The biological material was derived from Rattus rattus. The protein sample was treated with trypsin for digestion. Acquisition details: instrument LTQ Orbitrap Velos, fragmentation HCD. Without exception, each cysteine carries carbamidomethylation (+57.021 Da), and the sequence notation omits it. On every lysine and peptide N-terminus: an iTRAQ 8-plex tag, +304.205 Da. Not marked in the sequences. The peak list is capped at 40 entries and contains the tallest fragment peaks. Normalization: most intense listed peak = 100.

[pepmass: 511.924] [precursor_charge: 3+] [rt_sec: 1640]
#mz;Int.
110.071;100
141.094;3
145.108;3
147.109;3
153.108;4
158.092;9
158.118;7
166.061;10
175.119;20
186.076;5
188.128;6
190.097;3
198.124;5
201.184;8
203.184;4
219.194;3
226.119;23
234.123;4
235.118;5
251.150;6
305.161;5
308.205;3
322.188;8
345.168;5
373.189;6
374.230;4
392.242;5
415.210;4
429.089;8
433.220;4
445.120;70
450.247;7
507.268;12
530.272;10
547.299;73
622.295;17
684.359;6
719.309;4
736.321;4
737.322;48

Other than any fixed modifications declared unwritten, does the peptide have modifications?
None to report.

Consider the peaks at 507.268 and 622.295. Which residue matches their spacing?
The observed gap, 115.027, agrees with the residue mass of aspartate (D), 115.027.

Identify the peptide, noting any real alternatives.
SDDDIHPQFR
Estimated probability: 99%

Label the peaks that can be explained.
175.119 y1 | 322.188 y2 | 450.247 y3 | 547.299 y4 | 684.359 y5 | 392.242 b1 | 507.268 b2 | 622.295 b3 | 737.322 b4 | 158.092 y1-NH3 | 305.161 y2-NH3 | 433.220 y3-NH3 | 530.272 y4-NH3 | 719.309 b4-H2O | 198.124 internal-PQ-CO | 226.119 internal-PQ | 235.118 internal-HP | 251.150 internal-IH | 373.189 internal-PQF | 110.071 immonium H

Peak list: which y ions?
y1, y2, y3, y4 and y5.

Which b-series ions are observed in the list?
b1, b2, b3 and b4.

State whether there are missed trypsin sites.
No missed sites.